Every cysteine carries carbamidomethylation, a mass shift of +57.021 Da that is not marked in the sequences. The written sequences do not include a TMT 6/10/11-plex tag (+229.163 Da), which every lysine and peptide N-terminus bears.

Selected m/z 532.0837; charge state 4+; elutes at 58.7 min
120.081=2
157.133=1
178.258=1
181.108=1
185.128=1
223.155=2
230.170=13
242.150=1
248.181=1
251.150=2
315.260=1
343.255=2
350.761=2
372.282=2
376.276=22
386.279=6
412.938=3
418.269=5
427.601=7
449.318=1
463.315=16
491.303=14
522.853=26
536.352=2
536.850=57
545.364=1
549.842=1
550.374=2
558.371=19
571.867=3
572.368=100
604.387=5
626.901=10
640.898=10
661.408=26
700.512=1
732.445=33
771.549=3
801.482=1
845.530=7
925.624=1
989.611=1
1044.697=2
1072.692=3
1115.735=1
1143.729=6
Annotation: Imm-F at 120.081, internal LA-CO at 157.133, internal LA at 185.128, internal HL-CO at 223.155, whole tag at 230.170, internal LAG at 242.150, internal HL at 251.150, a1 at 315.260, b1 at 343.255, b2²⁺ at 350.761, y1 at 376.276, b3²⁺ at 386.279, b8³⁺ at 427.601, b5²⁺ at 463.315, y2 at 491.303, b6²⁺ at 536.850, b7²⁺ at 572.368, y3 at 604.387, b8²⁺ at 640.898, y4 at 661.408, b2 at 700.512, y5 at 732.445, b3 at 771.549, y6 at 845.530, b5 at 925.624, a6 at 1044.697, b6 at 1072.692, a7 at 1115.735, b7 at 1143.729
Ranked matches:
- IKAPGFAHLAGLDK, 99%
Chemical formula: C91[13C]12H168N21[15N]3O23
Calculated monoisotopic mass: 2124.3028 Da
Precursor error: +1.4 ppm
Intensity explained: 81%
Bond coverage: 12 of 13
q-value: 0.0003
Order not fixed by the main ion series: P4-G5

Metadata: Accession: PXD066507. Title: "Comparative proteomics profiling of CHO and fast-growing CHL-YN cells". The sample is from Cricetulus griseus. Sample conditions: tmt channels: CHO-K1-IgG cells, CHL-YN-IgG cells, lung tissue (triplicates); fraction: 23. The peptides result from digestion with trypsin. Precursors were fragmented using HCD; instrument: Orbitrap Fusion Lumos.